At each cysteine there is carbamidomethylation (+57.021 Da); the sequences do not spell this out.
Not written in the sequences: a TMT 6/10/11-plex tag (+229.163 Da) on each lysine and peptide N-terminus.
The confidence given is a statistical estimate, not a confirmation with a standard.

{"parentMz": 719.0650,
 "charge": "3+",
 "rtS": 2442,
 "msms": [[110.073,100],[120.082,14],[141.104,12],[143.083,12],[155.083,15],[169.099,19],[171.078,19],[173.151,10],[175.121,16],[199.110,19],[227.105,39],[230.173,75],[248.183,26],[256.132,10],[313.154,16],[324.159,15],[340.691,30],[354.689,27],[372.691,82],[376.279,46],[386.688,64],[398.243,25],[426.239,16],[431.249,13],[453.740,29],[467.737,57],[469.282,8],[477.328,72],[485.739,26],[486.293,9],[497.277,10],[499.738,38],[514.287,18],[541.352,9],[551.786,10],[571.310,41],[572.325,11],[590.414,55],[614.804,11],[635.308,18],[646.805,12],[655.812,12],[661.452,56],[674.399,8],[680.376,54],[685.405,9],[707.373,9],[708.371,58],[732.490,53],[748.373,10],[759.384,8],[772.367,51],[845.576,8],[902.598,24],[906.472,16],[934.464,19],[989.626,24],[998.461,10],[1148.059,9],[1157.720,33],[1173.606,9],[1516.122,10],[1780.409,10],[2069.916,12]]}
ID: SNM(ox)GHPEPASGLAALTK, probability 99%
Molecular formula: C87[13C]8H157N23[15N]2O29S; Calculated monoisotopic mass: 2154.1509 Da; Precursor mass error: +10.3 ppm; Intensity explained: 64%; Backbone bonds with an ion: 12 of 16; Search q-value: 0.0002; Precursor neutral mass: 2154.173 Da
Peak annotations: imm. H (110.07); internal PA-28 (141.10); internal AA (143.08); internal PA (169.10); internal PE-28 (199.11); internal PE (227.11); cleaved tag (230.17); internal PAS (256.13); internal PASG (313.15); internal PEP (324.16); y1 (376.28); b5(2+) (386.69); internal PASGL (426.24); b2 (431.25); y2 (477.33); internal PASGLA (497.28); b7(2+) (499.74); b3-64 (514.29); b4-64 (571.31); y3 (590.41); b4 (635.31); b11-18(2+) (646.81); b11(2+) (655.81); y4 (661.45); b5-64 (708.37); y5 (732.49); b5 (772.37); y6 (845.58); y7 (902.60); b7-64 (934.46); y8 (989.63); b7 (998.46); y10 (1157.72)

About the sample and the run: Conditions of this sample: organism: Mus musculus; material: skin; treatment: vehicle (propylene glycol, ethanol, water); time: 1 week; fraction: 4. The digesting enzyme was trypsin. Setup: Q Exactive, HCD.